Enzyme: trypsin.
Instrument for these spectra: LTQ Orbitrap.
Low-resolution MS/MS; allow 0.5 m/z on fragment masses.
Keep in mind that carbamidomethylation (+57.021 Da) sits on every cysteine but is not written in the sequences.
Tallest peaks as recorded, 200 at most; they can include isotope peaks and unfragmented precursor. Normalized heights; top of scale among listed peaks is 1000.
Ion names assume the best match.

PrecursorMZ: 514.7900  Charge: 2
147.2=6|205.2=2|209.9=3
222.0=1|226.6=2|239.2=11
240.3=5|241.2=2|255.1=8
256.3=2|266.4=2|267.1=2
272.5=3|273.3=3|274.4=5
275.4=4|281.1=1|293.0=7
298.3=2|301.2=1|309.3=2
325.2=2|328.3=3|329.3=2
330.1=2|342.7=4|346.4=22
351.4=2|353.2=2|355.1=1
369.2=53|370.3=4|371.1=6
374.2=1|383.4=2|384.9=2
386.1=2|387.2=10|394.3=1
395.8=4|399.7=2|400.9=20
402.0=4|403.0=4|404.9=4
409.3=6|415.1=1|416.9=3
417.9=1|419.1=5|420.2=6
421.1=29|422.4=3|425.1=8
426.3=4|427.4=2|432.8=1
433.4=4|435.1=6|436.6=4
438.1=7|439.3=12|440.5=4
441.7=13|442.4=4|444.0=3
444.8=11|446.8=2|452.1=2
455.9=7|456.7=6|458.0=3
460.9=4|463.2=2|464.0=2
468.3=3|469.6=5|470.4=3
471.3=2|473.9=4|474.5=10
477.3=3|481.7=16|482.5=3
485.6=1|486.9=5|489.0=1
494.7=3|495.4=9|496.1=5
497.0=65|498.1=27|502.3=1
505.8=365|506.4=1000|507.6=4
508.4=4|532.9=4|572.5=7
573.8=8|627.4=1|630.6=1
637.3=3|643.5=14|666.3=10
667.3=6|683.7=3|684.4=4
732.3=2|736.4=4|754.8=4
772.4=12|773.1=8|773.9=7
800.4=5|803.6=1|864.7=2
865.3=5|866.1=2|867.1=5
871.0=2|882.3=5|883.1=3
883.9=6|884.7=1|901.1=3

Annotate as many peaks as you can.
346.4,y3+ +AKK
369.2,b3-NH3+
505.8,prec-H2O++
370.3,b3-NH3+ isotope

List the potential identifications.
QKEAPEAKK, 99%

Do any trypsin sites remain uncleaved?
2, on the C-terminal side of K2 and K8.